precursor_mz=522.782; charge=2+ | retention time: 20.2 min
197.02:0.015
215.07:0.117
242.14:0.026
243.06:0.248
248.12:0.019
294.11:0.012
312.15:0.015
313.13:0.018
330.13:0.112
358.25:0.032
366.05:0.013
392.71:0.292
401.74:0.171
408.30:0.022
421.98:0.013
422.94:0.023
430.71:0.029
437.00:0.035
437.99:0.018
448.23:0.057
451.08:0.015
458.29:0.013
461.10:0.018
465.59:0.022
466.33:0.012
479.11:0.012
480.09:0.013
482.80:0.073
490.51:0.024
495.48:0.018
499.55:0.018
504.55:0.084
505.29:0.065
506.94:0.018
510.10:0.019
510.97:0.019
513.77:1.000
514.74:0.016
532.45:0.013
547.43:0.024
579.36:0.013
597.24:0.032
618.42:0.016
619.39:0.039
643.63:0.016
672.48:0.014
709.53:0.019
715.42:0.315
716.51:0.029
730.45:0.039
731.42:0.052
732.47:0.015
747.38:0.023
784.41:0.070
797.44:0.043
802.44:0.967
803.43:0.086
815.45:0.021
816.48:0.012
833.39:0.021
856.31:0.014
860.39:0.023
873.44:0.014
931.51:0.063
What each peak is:
- 448.23: y4
- 547.43: y5
- 715.42: y7
- 358.25: y7^2
- 802.44: y8
- 401.74: y8^2
- 931.51: y9
- 243.06: b2
- 330.13: b3
- 597.24: b6
- 797.44: b8
- 784.41: y8-H2O
- 392.71: y8-H2O^2
- 215.07: a2
- 513.77: precursor-H2O^2
- 716.51: y7 isotope
- 803.43: y8 isotope
Proposed peptides:
  IESPAVAETK, probability 0.99
PTMs: none
Molecular formula: C45H77N11O17
Calculated mass: 1043.5499 Da
Explained intensity: 77%
Bonds covered: 6 of 9
Residues whose order the peaks leave open: P4-A5, A7-E8, T9-K10

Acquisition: Conditions of this sample: run type: fraction series; organism: Methanosaeta and Candidatus Velamenicoccus archaeovorus (enrichment culture); material: cells; medium: methanogenic medium with limonene as carbon source; extract: 10 000 S pellet (10kS cells); fraction: gel slice 02. Cleaved with trypsin. Acquisition: CID on LTQ Orbitrap Velos. Low-resolution MS/MS; allow 0.5 m/z on fragment masses.